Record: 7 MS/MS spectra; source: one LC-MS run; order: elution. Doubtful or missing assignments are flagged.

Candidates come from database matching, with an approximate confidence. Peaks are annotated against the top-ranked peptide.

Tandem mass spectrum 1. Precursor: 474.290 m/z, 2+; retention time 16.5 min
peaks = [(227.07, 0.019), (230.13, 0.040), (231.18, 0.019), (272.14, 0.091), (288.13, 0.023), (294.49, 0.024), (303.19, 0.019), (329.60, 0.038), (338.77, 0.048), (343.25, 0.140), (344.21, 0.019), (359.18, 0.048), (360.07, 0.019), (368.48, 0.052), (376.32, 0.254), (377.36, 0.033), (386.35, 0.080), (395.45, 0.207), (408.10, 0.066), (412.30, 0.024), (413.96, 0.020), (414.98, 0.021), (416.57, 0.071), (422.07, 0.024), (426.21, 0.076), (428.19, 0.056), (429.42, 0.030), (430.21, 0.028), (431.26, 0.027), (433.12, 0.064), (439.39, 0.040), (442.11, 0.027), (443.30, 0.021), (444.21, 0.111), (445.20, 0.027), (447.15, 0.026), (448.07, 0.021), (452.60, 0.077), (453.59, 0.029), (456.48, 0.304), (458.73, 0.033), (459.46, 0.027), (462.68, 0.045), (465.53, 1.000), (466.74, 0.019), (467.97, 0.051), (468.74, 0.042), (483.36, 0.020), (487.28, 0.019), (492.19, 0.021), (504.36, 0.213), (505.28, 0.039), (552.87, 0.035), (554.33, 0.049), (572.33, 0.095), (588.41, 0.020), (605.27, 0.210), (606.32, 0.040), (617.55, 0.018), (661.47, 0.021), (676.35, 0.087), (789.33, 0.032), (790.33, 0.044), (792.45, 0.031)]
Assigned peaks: nothing assigned
Best candidate: unknown

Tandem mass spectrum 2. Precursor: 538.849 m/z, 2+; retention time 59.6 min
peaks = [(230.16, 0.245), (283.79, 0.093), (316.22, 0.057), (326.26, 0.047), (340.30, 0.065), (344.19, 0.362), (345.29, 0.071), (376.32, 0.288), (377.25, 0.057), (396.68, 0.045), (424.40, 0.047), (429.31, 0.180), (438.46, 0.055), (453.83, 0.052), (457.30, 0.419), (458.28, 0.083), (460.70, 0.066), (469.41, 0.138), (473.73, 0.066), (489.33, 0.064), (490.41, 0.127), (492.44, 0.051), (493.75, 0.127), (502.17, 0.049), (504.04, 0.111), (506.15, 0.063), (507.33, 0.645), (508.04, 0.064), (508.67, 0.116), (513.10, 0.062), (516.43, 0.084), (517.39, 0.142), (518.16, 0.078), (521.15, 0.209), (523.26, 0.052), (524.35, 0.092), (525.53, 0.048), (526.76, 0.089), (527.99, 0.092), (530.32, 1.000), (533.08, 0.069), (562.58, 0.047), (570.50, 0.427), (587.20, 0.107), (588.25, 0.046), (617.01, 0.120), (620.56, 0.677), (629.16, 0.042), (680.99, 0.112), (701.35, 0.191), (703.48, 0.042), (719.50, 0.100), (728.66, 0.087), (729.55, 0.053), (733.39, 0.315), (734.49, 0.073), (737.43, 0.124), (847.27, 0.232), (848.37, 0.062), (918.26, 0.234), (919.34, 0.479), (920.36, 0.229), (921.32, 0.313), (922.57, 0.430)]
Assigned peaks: nothing assigned
Best candidate: unassigned

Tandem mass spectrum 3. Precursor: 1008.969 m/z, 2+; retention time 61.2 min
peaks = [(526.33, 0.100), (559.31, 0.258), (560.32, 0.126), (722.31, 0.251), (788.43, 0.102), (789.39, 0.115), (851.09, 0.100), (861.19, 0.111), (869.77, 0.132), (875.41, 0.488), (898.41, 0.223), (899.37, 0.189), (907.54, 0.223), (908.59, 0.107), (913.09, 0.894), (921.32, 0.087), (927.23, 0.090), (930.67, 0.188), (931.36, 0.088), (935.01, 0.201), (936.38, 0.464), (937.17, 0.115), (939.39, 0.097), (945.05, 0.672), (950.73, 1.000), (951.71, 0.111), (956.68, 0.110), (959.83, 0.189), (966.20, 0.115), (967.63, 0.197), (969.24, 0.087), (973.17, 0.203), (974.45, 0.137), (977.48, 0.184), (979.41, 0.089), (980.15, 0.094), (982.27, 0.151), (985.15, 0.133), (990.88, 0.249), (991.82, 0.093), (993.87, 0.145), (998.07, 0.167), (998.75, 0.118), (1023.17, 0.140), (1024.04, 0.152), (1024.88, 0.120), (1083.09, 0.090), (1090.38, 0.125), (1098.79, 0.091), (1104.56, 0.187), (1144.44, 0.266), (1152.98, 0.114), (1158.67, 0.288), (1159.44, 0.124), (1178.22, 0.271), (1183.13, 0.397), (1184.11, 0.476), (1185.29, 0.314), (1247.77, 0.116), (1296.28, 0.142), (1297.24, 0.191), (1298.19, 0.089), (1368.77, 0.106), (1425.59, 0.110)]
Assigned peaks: nothing assigned
Best candidate: no confident match

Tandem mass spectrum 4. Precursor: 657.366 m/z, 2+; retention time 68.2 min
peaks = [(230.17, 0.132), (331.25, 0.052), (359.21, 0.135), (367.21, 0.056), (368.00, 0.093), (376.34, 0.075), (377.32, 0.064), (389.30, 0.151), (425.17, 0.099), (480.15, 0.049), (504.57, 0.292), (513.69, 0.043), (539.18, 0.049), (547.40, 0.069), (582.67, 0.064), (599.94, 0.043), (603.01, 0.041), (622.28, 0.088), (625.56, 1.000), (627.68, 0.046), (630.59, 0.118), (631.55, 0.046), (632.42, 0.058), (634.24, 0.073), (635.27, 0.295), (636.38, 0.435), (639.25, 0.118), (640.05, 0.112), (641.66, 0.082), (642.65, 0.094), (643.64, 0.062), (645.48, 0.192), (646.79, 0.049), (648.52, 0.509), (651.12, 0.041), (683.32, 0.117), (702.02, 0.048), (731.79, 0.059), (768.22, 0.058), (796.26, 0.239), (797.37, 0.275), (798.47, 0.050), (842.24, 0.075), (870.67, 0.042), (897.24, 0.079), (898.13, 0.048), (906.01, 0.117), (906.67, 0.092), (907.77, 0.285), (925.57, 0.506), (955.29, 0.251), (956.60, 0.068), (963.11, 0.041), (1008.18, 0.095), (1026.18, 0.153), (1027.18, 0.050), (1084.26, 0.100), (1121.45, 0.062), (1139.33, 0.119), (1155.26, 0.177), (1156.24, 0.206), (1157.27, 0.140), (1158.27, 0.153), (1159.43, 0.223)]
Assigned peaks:
* 359.21 = y3 +ALR
* 513.69 = y10(2+)
* 955.29 = b10
* 1139.33 = b12 +AL
* 1008.18 = b11-18
* 1121.45 = b12-18
* 1026.18 = b11 or y10
* 648.52 = prec-18(2+)
Best candidate: [Acetyl]-MGGDLVLGLGALR
Match probability: 20%
Alternatives: [TMT6plex]-HGDRFIPSR (prob. 10%)

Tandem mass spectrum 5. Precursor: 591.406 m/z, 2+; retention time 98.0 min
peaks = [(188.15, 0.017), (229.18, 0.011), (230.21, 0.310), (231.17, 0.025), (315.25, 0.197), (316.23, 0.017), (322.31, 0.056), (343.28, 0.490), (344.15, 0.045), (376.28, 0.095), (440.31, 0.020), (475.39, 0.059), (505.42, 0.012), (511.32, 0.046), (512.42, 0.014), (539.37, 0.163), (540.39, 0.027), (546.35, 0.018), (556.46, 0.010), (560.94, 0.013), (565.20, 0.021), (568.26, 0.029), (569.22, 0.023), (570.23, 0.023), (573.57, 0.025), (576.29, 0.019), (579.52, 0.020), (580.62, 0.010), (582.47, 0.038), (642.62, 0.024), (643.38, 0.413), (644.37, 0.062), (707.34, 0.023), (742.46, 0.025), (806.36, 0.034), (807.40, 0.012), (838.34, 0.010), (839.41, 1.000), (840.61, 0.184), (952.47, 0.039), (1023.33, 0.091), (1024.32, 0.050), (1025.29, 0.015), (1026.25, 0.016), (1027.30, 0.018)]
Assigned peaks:
* 376.28 = y1 +K[TMT6plex]
* 475.39 = y2 +V
* 546.35 = y3 +A
* 643.38 = y4 +P
* 322.31 = y4(2+)
* 742.46 = y5 +V
* 839.41 = y6 +P
* 343.28 = b1 +[TMT6plex]-L
* 440.31 = b2 +P
* 539.37 = b3 +V
* 707.34 = b5 +PA
* 806.36 = b6 +V
* 315.25 = a1
* 511.32 = a3
* 582.47 = prec-18(2+)
* 540.39 = b3 13C
* 644.37 = y4 13C
* 807.40 = b6 13C
Best candidate: [TMT6plex]-LPVPAVK[TMT6plex]
Match probability: 90%
Matched intensity: 72%

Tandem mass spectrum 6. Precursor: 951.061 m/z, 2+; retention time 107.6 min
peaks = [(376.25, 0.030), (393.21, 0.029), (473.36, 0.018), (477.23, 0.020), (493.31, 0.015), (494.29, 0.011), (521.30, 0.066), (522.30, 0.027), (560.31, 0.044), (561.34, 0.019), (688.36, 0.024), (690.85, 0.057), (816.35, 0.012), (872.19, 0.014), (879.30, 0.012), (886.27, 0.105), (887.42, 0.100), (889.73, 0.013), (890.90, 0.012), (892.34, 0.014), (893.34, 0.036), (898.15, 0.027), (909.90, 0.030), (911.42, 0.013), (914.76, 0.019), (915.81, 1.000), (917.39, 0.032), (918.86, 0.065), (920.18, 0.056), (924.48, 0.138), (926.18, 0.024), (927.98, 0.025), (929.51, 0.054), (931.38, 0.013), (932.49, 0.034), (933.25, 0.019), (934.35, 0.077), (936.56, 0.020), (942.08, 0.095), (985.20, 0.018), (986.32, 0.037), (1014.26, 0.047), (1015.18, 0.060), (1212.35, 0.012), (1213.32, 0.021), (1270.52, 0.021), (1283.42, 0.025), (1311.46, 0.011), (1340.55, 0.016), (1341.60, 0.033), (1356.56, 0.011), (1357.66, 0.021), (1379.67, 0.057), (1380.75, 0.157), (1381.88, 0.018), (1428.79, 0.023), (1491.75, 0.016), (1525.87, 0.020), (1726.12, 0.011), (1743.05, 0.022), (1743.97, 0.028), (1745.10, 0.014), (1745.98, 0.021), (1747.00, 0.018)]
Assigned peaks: nothing assigned
Best candidate: no confident match

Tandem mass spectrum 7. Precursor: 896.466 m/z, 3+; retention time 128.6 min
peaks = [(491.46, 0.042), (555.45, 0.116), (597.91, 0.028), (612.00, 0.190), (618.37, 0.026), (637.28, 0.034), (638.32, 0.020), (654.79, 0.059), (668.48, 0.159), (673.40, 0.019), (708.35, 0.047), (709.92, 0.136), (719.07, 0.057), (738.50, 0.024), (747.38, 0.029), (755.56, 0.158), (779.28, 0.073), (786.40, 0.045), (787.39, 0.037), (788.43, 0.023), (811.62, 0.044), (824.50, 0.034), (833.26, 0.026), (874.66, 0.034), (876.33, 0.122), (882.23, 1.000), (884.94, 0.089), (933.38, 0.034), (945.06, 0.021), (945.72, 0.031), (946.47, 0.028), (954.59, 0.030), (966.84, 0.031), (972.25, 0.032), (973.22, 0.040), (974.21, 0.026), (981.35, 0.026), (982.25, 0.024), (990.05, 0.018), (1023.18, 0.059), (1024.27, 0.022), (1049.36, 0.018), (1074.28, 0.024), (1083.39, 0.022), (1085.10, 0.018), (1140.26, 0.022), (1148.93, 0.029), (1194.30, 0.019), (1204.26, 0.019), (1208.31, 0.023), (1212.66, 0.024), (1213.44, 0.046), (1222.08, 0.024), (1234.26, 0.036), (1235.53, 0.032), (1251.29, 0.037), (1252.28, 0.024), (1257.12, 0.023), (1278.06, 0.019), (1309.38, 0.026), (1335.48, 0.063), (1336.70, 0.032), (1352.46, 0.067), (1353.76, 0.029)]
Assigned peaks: nothing assigned
Best candidate: unknown

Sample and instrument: The biological source of the sample is Homo sapiens. Sample conditions: run type: fraction series; material: hiPSC-derived pancreatic endocrine cells and adult pancreatic islets (mixed in TMT pool); extract: basic pH reversed-phase peptide fraction. Proteins were digested with trypsin. Mass spectrometer: Orbitrap Fusion. Fragmentation method: CID. Fragment tolerance: 0.5 m/z.